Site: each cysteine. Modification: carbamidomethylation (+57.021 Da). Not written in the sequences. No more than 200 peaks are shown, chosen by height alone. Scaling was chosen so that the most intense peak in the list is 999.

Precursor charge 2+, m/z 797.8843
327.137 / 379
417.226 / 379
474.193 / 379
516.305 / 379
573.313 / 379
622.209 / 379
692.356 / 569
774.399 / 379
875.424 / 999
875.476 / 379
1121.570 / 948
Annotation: 417.226: y3 +QNR, 573.313: y5 +GV, 774.399: y7 +NS, 875.424: y8 +T, 1121.570: y10 +FV, 327.137: b3 +(-17.03)-QNT, 474.193: b4 +F
Peptide candidates:
1. (-17.03)-QNTFFVTNSGVQNR (high)
Chemical formula: C69H103N21O23
Precursor error: +0.3 ppm
Explained intensity: 69%
Backbone bonds with an ion: 6 of 13
Protein: Putative acyl-CoA thioester hydrolase YbhC (ybhC, P46130)
Protein positions: 251-264
Species: Escherichia coli
Neutral mass: 1593.754 Da
Stretches of unproven order: Q1-T3, F5-V6, N8-S9, G10-V11, Q12-R14

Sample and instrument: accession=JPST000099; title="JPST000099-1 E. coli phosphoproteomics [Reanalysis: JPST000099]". The sample under study is from Escherichia coli. Sample conditions: extract: phosphopeptide enrichment. Protein digestion was performed with trypsin. The mass spectrometer used for acquisition was TripleTOF 5600.